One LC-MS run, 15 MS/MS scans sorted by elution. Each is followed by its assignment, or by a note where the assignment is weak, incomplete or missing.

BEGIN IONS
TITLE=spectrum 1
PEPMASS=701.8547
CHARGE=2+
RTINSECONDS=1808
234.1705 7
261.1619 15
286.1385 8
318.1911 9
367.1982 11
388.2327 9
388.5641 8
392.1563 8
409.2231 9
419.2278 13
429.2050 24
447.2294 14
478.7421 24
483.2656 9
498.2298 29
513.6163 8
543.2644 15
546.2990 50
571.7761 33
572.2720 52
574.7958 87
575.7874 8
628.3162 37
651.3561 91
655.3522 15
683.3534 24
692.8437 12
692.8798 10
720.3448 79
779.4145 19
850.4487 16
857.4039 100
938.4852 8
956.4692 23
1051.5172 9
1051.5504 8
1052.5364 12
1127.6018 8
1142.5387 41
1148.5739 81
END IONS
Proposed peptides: {"FLGEVHC[+71.0371]GTNVR": "99%"}
Formula: C60H95N19O18S
Monoisotopic mass: 1401.6823 Da
Precursor mass error: +8.9 ppm
Taxon: Homo sapiens
Fragment ions: 261.1619: b2+; 388.2327: y3+; 419.2278: a4+; 429.2050: b7++; 447.2294: b4+; 478.7421: y8++; 543.2644: y9++; 546.2990: b5+; 571.7761: y10++; 628.3162: y11++; 683.3534: b6+; 692.8437: prec-H2O++; 720.3448: y6+; 857.4039: b7+; 956.4692: y8+; 1142.5387: y10+

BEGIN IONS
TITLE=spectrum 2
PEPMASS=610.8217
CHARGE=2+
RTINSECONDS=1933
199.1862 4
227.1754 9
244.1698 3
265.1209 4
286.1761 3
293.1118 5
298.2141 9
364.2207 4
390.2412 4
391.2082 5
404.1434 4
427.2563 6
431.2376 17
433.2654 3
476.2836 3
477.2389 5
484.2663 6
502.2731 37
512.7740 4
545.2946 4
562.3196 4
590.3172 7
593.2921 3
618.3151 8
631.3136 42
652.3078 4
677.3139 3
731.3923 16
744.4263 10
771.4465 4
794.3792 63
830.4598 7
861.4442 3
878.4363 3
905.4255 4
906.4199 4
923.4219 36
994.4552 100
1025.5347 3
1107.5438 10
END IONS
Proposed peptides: {"LLAEYEAGQAR": "99%"}
Formula: C53H85N15O18
Monoisotopic mass: 1219.6197 Da
Precursor mass error: +7.5 ppm
Taxon: Homo sapiens
Fragment ions: 227.1754: b2+; 293.1118: int. EY; 298.2141: b3+; 427.2563: b4+; 431.2376: y4+; 502.2731: y5+; 562.3196: a5+; 590.3172: b5+; 631.3136: y6+; 794.3792: y7+; 923.4219: y8+; 994.4552: y9+; 1107.5438: y10+

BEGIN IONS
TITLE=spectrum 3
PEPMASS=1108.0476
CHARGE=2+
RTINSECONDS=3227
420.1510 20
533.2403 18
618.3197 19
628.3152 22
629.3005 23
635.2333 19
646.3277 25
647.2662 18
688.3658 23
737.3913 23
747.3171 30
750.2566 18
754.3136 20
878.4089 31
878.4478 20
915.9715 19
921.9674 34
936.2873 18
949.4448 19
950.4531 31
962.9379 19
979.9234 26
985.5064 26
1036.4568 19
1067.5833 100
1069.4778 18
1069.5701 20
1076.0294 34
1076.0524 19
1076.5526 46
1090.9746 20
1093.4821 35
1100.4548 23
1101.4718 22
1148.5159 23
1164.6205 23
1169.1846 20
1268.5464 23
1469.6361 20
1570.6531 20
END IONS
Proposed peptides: {"DSAVM[+15.9949]DDSVVIPSHQVSTLAK": "90%"}
Formula: C93H155N25O35S
Monoisotopic mass: 2214.0838 Da
Precursor mass error: -1.4 ppm
Taxon: Homo sapiens
Fragment ions: 635.2333: b6+; 750.2566: b7+; 921.9674: y17++; 1067.5833: y10+; 1076.0524: prec-CH4SO++; 1076.5526: prec-CH4SO++ iso1; 1148.5159: b11+; 1469.6361: b14+
Probably co-isolated: GM[+15.9949]SQLITMAC[+71.0371]GSC[+71.0371]SNENALK, 2+, precursor 1108.49. Ions: 420.1510: b4+; 533.2403: b5+; 688.3658: y6+; 878.4089: b8+; 949.4448: b9+

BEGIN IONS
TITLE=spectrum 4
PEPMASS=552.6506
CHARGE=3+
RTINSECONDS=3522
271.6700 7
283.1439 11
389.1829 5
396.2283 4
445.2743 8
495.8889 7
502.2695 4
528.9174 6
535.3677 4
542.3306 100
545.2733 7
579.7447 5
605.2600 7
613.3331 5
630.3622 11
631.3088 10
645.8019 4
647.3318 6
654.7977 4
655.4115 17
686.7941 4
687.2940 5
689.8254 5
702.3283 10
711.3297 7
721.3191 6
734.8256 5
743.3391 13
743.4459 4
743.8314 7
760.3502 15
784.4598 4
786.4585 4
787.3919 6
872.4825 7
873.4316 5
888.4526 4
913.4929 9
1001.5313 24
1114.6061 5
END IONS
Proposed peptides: {"LKPQYLEELPGQLK": "90%"}
Formula: C77H126N18O22
Monoisotopic mass: 1654.9294 Da
Precursor mass error: +0.3 ppm
Taxon: Homo sapiens
Fragment ions: 271.6700: y5++; 389.1829: int. PQY; 445.2743: y4+; 502.2695: int. PQYL; 542.3306: y5+; 613.3331: b5-NH3+; 630.3622: b5+; 631.3088: int. PQYLE; 655.4115: y6+; 743.4459: b6+; 760.3502: int. PQYLEE; 784.4598: y7+; 872.4825: b7+; 913.4929: y8+; 1001.5313: b8+; 1114.6061: b9+

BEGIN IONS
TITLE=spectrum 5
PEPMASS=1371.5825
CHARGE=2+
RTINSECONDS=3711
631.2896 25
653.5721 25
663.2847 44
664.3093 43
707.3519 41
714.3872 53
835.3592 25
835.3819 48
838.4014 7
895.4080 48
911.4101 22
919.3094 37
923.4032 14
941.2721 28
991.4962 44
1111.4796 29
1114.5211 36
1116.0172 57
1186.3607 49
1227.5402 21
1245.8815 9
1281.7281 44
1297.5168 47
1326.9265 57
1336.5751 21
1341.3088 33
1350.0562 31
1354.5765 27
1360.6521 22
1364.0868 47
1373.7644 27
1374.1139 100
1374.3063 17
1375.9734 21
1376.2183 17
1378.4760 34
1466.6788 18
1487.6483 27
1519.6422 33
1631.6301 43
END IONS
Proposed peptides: {"SAYGFHTASSC[+71.0371]FWDTTSDGTC[+71.0371]TVR": "60%", "another sequence or form": "40%"}
Fragment ions: 663.2847: b6+; 707.3519: y6+; 835.3819: b8+; 1631.6301: b14+

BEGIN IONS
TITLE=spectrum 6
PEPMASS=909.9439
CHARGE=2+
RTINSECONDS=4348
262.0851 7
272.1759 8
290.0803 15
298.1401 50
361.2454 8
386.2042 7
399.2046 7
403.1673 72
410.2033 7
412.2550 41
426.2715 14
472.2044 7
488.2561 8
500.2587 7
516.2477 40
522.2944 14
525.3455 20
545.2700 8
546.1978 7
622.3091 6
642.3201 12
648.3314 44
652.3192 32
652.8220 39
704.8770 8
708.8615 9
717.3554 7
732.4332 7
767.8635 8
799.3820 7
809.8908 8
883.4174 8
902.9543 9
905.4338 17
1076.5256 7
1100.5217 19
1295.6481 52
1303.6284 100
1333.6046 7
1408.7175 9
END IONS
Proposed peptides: {"DC[+71.0371]LIPMGITSENVAER": "90%"}
Formula: C75H127N21O27S2
Monoisotopic mass: 1817.8652 Da
Precursor mass error: +4.4 ppm
Taxon: Homo sapiens
Fragment ions: 262.0851: a2+; 290.0803: b2+; 399.2046: int. IPMG; 403.1673: b3+; 488.2561: a4+; 516.2477: b4+; 652.3192: y12++; 652.8220: y12++ iso1; 708.8615: y13++; 717.3554: y6+; 905.4338: y8+; 1303.6284: y12+

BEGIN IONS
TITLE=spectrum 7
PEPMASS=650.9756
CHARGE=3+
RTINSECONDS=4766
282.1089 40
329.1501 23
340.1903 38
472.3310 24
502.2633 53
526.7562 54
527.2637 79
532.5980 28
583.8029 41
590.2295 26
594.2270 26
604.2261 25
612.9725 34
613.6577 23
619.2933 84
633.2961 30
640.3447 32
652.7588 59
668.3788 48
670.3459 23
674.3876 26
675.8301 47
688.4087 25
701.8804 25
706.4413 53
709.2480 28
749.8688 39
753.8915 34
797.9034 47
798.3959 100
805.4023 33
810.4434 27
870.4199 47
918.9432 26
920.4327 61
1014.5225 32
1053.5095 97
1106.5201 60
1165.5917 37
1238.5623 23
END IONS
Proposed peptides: {"DPSGPFLMSVDHC[+71.0371]FSIK": "90%"}
Formula: C87H131N21O26S2
Monoisotopic mass: 1949.9016 Da
Precursor mass error: +1.7 ppm
Taxon: Homo sapiens
Fragment ions: 282.1089: b3-H2O+; 619.2933: y10++; 633.2961: b12-H2O++; 675.8301: y11++; 797.9034: y13++; 805.4023: y6+; 920.4327: y7+; 1106.5201: y9+

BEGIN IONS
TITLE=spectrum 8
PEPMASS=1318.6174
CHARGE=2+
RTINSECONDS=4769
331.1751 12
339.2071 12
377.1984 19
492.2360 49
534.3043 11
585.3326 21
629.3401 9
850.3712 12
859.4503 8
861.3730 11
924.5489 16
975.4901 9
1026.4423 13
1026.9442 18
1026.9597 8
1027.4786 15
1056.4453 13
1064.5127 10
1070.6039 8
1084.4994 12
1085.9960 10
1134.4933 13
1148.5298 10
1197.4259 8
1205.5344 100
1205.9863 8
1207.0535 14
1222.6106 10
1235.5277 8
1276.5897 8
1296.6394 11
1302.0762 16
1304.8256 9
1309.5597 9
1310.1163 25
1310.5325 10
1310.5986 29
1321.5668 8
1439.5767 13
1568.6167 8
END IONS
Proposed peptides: {"LLPFNPQLFQNNC[+71.0371]GETEQDTEK": "90%"}
Formula: C114H174N30O40S
Monoisotopic mass: 2635.2224 Da
Precursor mass error: -0.8 ppm
Taxon: Homo sapiens
Fragment ions: 377.1984: y3+; 492.2360: y4+; 585.3326: b5+; 850.3712: y7+; 1026.4423: y17++; 1026.9442: y17++ iso1; 1070.6039: b9+; 1205.5344: y20++; 1310.1163: prec-NH3++

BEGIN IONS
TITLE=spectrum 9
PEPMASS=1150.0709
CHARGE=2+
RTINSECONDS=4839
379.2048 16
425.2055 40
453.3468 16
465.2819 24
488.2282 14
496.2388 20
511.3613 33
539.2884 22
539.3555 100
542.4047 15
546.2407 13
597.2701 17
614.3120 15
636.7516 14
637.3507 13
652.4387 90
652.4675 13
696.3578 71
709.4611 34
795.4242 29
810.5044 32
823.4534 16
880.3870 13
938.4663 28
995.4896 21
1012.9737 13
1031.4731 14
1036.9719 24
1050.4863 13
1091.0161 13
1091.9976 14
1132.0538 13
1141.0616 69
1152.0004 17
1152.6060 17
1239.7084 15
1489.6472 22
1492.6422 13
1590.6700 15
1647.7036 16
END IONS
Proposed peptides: {"LLAQLLGTSEEDSM[+15.9949]VGTLYDK": "90%"}
Formula: C99H163N23O37S
Monoisotopic mass: 2298.1301 Da
Precursor mass error: -1.2 ppm
Taxon: Homo sapiens
Fragment ions: 425.2055: y3+; 511.3613: a5+; 539.3555: b5+; 652.4387: b6+; 696.3578: y6+; 709.4611: b7+; 795.4242: y7+; 810.5044: b8+; 1036.9719: y19++; 1141.0616: prec-H2O++; 1489.6472: y13+; 1590.6700: y14+; 1647.7036: y15+

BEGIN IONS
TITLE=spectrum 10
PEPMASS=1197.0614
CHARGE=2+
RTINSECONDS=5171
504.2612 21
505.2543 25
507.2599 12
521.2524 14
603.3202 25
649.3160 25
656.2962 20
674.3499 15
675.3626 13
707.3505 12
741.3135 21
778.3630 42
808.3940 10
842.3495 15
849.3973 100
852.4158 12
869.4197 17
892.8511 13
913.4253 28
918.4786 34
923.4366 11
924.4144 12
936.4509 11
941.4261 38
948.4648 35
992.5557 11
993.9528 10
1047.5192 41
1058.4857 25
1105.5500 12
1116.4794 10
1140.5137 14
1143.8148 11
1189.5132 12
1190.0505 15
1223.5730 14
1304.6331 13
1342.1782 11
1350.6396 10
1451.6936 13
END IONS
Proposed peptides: {"YFTIC[+71.0371]GLQEGYEPFAVNTNR": "90%"}
Formula: C108H157N27O33S
Monoisotopic mass: 2392.1158 Da
Precursor mass error: -3.1 ppm
Taxon: Homo sapiens
Fragment ions: 507.2599: b4-H2O+; 603.3202: y5+; 674.3499: y6+; 869.4197: b7+; 918.4786: y8+; 1047.5192: y9+
Probably co-isolated: IYEDYGTVFDQLVAEQSGTEK, 2+, precursor 1196.56. Ions: 521.2524: y5+; 649.3160: y6+; 842.3495: b7+; 849.3973: y8+; 941.4261: b8+; 948.4648: y9+; 1304.6331: y12+; 1451.6936: y13+

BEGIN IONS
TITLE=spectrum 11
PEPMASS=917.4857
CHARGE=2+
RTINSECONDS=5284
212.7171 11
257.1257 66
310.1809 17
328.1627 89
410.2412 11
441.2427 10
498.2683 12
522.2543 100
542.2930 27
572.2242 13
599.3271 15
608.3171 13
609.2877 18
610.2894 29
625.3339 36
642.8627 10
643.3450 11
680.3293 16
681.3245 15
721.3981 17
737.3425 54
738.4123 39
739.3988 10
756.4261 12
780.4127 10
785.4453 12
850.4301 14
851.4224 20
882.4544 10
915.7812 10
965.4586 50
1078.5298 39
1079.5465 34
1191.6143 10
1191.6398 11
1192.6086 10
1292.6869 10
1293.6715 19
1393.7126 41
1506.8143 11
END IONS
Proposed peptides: {"NAAALTTLLDLGASPDYK": "99%"}
Formula: C81H132N20O28
Monoisotopic mass: 1832.9520 Da
Precursor mass error: +2.6 ppm
Taxon: Homo sapiens
Fragment ions: 257.1257: b3+; 310.1809: y2+; 328.1627: b4+; 441.2427: b5+; 522.2543: y4+; 542.2930: b6+; 609.2877: y5+; 625.3339: b7-H2O+; 643.3450: b7+; 680.3293: y6+; 737.3425: y7+; 738.4123: b8-H2O+; 739.3988: b8-NH3+; 756.4261: b8+; 780.4127: y15-H2O++; 850.4301: y8+; 965.4586: y9+; 1078.5298: y10+; 1191.6143: y11+; 1192.6086: y11+ iso1; 1292.6869: y12+; 1393.7126: y13+; 1506.8143: y14+

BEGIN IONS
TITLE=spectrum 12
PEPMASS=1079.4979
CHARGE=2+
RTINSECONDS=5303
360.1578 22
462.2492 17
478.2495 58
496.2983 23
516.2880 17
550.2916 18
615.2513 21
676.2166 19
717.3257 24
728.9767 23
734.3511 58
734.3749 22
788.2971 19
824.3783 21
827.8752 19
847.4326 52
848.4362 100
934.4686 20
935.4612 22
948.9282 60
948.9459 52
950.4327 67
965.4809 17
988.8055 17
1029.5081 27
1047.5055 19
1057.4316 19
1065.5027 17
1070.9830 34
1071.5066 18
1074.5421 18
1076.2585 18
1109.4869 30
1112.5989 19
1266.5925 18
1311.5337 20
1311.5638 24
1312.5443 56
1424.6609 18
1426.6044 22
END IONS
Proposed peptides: {"FNPFDLISDSEASQEETTK": "90%"}
Formula: C93H140N22O37
Monoisotopic mass: 2156.9750 Da
Precursor mass error: +2.9 ppm
Taxon: Homo sapiens
Fragment ions: 360.1578: int. PFD; 478.2495: y4+; 717.3257: b6-NH3+; 734.3511: b6+; 847.4326: b7+; 934.4686: b8+; 948.9459: y17++; 1070.9830: prec-NH3++; 1109.4869: y10+; 1311.5638: y12+; 1424.6609: y13+

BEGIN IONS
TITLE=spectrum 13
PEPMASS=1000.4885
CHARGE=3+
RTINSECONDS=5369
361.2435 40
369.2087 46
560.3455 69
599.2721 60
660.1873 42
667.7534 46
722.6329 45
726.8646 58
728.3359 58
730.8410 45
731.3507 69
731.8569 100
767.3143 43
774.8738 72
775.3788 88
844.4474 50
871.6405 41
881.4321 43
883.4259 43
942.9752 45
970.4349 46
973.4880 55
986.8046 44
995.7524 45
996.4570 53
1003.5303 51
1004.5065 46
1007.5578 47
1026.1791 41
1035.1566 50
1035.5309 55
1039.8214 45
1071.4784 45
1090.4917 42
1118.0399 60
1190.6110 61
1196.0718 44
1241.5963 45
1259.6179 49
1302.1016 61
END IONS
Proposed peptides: {"[-17.0265]-QVSVTNDGSQLGALVSPEC[+71.0371]GDLSEPTTLK": "60%", "another sequence or form": "40%"}
Fragment ions: 361.2435: y3+; 730.8410: y13++; 767.3143: b8-NH3+; 1003.5303: y9+

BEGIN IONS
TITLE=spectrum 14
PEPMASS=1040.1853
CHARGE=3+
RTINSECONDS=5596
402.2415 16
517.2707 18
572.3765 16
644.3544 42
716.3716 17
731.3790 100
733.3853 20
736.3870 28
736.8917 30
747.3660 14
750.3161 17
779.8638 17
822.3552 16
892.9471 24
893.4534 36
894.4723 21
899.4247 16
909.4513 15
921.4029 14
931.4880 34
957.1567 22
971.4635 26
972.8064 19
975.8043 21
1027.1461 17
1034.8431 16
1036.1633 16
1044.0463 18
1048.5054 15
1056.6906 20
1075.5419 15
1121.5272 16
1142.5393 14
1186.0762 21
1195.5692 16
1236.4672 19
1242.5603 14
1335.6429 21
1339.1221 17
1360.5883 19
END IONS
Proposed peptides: {"M[+15.9949]GVEAVM[+15.9949]ALLEGTPDTPAC[+71.0371]VVSLSGNQAVR": "60%", "another sequence or form": "40%"}
Fragment ions: 644.3544: y6+; 731.3790: y7+; 736.3870: y14++; 736.8917: y14++ iso1; 750.3161: b7+; 892.9471: y17++; 893.4534: y17++ iso1; 931.4880: y9+

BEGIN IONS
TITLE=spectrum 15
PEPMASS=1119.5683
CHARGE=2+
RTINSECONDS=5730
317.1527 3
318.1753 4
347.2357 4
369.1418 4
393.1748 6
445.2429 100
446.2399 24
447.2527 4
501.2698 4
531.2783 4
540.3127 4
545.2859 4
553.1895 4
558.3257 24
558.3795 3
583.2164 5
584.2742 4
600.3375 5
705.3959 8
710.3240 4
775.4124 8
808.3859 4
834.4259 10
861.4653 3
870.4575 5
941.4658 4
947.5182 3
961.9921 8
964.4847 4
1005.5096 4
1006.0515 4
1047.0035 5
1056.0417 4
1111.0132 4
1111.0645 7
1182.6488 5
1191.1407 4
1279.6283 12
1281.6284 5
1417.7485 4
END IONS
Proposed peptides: {"LDSLGLC[+71.0371]SVSC[+71.0371]ALEFIPNSK": "90%"}
Formula: C97H160N24O32S2
Monoisotopic mass: 2237.1072 Da
Precursor mass error: +6.6 ppm
Taxon: Homo sapiens
Fragment ions: 445.2429: y4+; 540.3127: y5-H2O+; 558.3257: y5+; 705.3959: y6+; 834.4259: y7+; 941.4658: b9-H2O+; 947.5182: y8+; 961.9921: y17++; 1005.5096: y18++; 1111.0645: prec-NH3++; 1279.6283: y11+

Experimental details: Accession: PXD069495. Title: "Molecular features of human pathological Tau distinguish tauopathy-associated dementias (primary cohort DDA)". Sample from Homo sapiens. The sample: material: cerebral cortex; clinical group: chronic traumatic encephalopathy; extract: sarkosyl-insoluble fraction. The digestion used trypsin. Data were collected on timsTOF Pro.